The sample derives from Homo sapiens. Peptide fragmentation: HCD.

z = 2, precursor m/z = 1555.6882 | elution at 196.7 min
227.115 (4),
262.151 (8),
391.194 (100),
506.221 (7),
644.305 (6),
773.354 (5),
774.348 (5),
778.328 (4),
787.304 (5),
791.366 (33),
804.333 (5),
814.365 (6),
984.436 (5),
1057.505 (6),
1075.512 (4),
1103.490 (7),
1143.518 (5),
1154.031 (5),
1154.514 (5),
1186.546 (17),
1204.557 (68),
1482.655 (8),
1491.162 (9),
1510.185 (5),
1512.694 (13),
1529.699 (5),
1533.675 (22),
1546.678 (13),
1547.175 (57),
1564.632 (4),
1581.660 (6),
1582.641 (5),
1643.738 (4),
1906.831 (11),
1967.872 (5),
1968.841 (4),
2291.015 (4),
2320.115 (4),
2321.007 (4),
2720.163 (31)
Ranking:
* TNTNVNC[Carbamidomethyl]PIEC[Carbamidomethyl]FMPLDVQADREDSRE	probable
Modified residues: carbamidomethylation on C7 and carbamidomethylation on C11
Molecular formula: C126H200N38O48S3
Calculated mass: 3109.3539 Da
Mass error: +2.5 ppm
Backbone bonds with an ion: 8 of 25
From protein: Fibronectin (FN1, P02751)
Location: 2452-2477
Species: Homo sapiens
Neutral mass: 3109.362 Da
Peak labels:
mz,ion
391.194,y3
1204.557,y10
1547.175,p-NH3++
791.366,y6
2720.163,b23
1186.546,y10-H2O
1512.694,y13-NH3
1546.678,p-H2O++
1906.831,b16
506.221,y4
1581.660,b13
644.305,b6
773.354,y6-H2O
804.333,b7
1967.872,y16
1154.031,y19++
984.436,y16++
1529.699,y13
787.304,b7-NH3
774.348,y6-NH3
1143.518,b10
778.328,int PIEC[Carbamidomethyl]FM
1564.632,b13-NH3
1643.738,y14-NH3